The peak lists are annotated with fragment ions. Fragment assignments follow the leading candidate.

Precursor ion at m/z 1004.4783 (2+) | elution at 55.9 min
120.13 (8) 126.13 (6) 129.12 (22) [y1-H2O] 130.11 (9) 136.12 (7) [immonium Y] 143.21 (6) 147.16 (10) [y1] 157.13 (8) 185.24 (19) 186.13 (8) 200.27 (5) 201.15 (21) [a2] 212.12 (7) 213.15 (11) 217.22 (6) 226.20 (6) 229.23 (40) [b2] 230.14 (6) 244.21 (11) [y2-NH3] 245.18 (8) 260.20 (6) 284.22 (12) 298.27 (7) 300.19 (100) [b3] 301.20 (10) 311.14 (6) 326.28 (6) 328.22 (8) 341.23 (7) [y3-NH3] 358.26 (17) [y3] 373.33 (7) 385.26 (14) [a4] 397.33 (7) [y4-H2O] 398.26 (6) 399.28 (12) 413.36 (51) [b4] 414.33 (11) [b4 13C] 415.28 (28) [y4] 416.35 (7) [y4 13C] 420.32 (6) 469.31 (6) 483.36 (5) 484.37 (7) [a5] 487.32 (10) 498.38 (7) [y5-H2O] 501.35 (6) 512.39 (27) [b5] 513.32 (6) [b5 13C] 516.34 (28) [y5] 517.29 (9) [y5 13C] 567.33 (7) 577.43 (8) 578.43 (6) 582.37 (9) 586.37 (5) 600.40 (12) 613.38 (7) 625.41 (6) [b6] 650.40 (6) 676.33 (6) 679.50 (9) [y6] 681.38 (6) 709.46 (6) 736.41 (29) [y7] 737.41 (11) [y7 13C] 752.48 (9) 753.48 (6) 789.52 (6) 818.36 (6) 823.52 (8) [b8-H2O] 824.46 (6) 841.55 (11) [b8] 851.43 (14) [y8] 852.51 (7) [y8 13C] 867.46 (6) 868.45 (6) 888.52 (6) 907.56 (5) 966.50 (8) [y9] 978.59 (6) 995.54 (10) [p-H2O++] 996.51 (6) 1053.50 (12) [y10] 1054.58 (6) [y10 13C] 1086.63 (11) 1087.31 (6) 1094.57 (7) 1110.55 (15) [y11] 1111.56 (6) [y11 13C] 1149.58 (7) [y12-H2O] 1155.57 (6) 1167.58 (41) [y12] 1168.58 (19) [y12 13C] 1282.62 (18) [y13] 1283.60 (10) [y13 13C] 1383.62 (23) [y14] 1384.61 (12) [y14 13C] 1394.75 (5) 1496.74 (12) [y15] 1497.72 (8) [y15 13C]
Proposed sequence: DIAIVLTDGGSDDGYTGPNK, high
Mods: none
Elemental formula: C85H134N22O34
Matched intensity: 65%
Backbone bonds with an ion: 17 of 19
Species: Exaiptasia diaphana
Residues whose order the peaks leave open: D1-I2, P18-N19

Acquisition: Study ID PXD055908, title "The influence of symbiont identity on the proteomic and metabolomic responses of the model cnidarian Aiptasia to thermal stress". The sample material stems from Exaiptasia diaphana. Sample conditions: material: host tissue fraction (symbionts removed). Peptides were generated by digestion with trypsin. Fragmentation by HCD; spectra measured on Orbitrap Fusion Lumos. Fragment m/z values are accurate only to about 0.5.